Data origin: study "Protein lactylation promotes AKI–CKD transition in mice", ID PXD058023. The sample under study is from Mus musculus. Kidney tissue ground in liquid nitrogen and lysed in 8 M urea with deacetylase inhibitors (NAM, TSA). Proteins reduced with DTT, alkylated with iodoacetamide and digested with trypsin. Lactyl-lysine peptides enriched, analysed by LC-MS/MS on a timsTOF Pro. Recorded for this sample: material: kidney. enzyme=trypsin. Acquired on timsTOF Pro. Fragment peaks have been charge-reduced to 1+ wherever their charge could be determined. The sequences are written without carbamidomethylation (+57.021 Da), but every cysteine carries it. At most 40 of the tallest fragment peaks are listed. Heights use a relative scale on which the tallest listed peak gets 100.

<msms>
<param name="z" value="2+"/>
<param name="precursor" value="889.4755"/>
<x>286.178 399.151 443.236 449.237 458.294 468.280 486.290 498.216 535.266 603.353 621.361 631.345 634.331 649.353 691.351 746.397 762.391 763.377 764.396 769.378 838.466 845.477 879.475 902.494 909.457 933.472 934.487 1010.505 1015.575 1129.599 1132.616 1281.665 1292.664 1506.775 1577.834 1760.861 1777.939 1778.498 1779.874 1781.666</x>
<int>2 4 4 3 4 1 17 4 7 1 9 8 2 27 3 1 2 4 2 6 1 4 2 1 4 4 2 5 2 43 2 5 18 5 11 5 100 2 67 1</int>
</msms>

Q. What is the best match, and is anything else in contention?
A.
1) SIAK[hydroxyisobutyryl]YPVGIEVGPQPH, 90%

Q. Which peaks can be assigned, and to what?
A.
- 1777.939: parent+
- 1129.599: y11+
- 649.353: b5+
- 1292.664: y12+
- 486.290: b4+
- 1577.834: y14+
- 621.361: a5+
- 631.345: b5-H2O+
- 535.266: y5+
- 1506.775: y13+
- 933.472: y9+
- 458.294: a4+
- 845.477: b7+
- 763.377: y7+
- 443.236: b8-NH3++
- 449.237: int. AK[hydroxyisobutyryl]Y
- 1015.575: b9+
- 286.178: int. AK[hydroxyisobutyryl]
- 634.331: y6+
- 468.280: b4-H2O+
- 902.494: b8+
- 746.397: b6+

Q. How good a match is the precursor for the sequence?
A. The calculated m/z is 889.4778, so the error is -2.6 ppm.

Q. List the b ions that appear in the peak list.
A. b4, b5, b6, b7, b8 and b9.

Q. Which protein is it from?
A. Aspartoacylase (Aspa, Q8R3P0), residues 168 to 183.